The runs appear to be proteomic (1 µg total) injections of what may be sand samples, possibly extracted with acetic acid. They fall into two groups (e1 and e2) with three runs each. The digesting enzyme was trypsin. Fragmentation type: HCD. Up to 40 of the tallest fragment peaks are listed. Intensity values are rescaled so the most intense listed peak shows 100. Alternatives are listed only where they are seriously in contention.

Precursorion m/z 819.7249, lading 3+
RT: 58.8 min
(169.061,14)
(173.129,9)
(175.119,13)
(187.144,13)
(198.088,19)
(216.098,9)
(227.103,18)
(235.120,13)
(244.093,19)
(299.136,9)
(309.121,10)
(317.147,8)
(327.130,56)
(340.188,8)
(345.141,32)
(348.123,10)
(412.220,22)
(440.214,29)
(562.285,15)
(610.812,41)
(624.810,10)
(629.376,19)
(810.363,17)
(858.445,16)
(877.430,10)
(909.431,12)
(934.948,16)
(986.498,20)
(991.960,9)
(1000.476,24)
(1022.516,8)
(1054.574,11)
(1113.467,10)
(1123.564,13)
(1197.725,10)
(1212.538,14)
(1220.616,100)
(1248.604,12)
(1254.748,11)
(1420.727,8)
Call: [Acetyl]-SGGTIMDTMTSLPHQNDQNVIR
ID confidence: high
Elemental formula: C100H165N31O37S2
Calculated monoisotopic mass: 2456.1424 Da
Mass error: +4.3 ppm
Share of listed intensity explained: 69%
Bonds covered: 12 of 21
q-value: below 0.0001
Measured neutral mass: 2456.153 Da
Order taken from the database: S1-G3, T8-T10, S11-L12, N16-D17, Q18-I21
Interpreted peaks:
m/z 169.061: b2-H2O
m/z 175.119: y1
m/z 216.098: a3
m/z 235.120: internal PH
m/z 244.093: b3
m/z 317.147: a4
m/z 327.130: b4-H2O
m/z 345.141: b4
m/z 348.123: internal MDT
m/z 440.214: b5-H2O
m/z 562.285: y9²⁺
m/z 610.812: y10²⁺
m/z 629.376: y5
m/z 858.445: y7
m/z 877.430: y15²⁺
m/z 934.948: y16²⁺
m/z 986.498: y8
m/z 991.960: y17-NH3²⁺
m/z 1000.476: y17²⁺
m/z 1123.564: y9
m/z 1220.616: y10
m/z 1420.727: y12